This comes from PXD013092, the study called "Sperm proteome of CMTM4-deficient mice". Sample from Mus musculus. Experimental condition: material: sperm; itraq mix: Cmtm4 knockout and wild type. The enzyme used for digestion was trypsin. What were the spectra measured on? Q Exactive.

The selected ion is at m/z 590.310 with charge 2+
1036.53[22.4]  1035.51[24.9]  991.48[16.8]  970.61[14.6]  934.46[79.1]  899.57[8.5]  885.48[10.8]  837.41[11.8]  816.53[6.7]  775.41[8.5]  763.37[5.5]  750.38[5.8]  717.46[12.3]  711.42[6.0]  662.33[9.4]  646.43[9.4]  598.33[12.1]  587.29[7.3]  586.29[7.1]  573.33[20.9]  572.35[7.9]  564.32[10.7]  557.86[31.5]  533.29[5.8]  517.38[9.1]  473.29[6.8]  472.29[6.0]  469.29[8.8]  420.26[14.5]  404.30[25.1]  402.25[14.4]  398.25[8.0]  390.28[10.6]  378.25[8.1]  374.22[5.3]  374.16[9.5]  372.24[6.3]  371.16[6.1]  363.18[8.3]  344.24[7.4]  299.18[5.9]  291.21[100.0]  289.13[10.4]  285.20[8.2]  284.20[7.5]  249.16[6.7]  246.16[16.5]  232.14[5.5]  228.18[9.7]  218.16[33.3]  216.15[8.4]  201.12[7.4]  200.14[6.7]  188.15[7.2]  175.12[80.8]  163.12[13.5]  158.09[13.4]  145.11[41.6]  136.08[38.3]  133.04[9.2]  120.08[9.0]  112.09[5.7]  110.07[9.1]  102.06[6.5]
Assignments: 102.06 (Imm-E) | 112.09 (Imm-R-NH3) | 120.08 (Imm-F) | 145.11 (whole tag) | 158.09 (y1-NH3) | 175.12 (y1) | 218.16 (a1) | 246.16 (b1) | 371.16 (int PSGE) | 402.25 (a3) | 564.32 (y4) | 750.38 (y6) | 763.37 (b6) | 837.41 (y7) | 934.46 (y8)
Possible sequences: {"[iTRAQ4plex]-TPSGEFLER": 0.99}
Mods: an iTRAQ 4-plex tag on the N-terminus
Calculated monoisotopic mass: 1178.6053 Da
Bonds covered: 6 of 8
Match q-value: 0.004
Source protein: FAS-associated factor 1 (Faf1, P54731)
Position in protein: 579-587
Protein's organism: Mus musculus
Observed mass: 1178.605 Da